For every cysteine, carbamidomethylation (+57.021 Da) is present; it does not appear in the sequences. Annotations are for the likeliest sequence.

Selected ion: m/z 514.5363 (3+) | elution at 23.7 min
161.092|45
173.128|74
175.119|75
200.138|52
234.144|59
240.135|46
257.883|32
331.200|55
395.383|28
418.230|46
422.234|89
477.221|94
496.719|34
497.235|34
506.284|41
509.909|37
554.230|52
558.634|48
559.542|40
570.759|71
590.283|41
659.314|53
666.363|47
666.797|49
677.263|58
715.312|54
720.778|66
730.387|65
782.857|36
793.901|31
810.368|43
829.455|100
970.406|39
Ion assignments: 234.14 [y2], 331.20 [y3], 418.23 [y4], 590.28 [y6], 810.37 [y8], 970.41 [y9], 554.23 [y10^2], 677.26 [y12^2], 720.78 [y13^2], 161.09 [a2]
Rank 1: TSDMHCGYGDSPSK
Match confidence: very high, 99%
Other contenders: none
Elemental formula: C61H92N18O25S2
Calculated mass: 1540.5922 Da
Mass error: -3.4 ppm
Intensity explained: 29%
Bond coverage: 9 of 13
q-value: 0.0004
Protein: Adenylyl cyclase-associated protein (Cap1, G3HN88)
Protein positions: 24-37
Protein's organism: Cricetulus griseus
Order not fixed by the main ion series: D3-M4, G7-Y8, G9-D10, S13-K14

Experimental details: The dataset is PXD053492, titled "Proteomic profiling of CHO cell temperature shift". Taxon: Cricetulus griseus. The protease used was trypsin. MS2 spectra: HCD, acquired on Orbitrap Eclipse.